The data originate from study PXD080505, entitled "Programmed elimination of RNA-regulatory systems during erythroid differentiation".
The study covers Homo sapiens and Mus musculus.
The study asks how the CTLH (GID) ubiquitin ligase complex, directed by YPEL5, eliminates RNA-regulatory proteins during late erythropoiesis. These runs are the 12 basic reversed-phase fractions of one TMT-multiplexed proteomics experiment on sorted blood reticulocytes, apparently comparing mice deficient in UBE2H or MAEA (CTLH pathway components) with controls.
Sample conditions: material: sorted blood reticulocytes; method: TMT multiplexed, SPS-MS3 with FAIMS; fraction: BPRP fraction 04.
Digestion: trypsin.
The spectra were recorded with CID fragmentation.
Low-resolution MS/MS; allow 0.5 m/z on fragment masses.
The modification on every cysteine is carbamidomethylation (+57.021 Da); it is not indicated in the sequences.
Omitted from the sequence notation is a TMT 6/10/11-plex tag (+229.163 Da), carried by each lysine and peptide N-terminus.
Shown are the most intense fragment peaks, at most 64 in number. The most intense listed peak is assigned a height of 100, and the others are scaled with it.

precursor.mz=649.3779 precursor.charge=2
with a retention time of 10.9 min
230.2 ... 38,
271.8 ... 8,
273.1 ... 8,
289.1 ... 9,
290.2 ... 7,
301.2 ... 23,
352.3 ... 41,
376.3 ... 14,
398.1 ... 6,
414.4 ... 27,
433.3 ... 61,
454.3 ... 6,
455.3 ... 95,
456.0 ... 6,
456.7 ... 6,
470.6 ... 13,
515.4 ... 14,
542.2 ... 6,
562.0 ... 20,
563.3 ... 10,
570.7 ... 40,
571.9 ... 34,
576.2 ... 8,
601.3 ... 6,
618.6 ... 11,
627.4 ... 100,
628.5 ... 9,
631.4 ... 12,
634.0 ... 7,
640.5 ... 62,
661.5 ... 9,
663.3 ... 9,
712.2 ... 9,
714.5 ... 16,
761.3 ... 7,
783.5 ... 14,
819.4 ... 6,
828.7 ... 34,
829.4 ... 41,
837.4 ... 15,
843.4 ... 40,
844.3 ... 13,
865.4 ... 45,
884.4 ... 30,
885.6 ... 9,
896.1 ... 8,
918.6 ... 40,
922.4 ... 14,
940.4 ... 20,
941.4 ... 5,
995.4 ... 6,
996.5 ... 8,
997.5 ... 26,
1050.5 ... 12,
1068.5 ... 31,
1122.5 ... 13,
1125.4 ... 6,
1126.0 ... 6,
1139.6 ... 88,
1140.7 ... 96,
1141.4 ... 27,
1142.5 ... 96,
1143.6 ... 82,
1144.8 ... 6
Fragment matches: precursor-H2O(2+) = 640.5, y2 = 433.3, b6 = 865.4, y6 = 884.4, b2 = 414.4, y7 = 997.5, b1 = 301.2, b5 = 714.5, a6 = 837.4, b3 = 515.4, y1 = 376.3, y5 = 783.5, b7 = 922.4, y4 = 712.2, y6 M+1 = 885.6, a1 = 273.1
Assignment: AITAQEGK with a sodium ion in place of a proton (+21.982 Da) (unlocalised) (highly likely, 90%)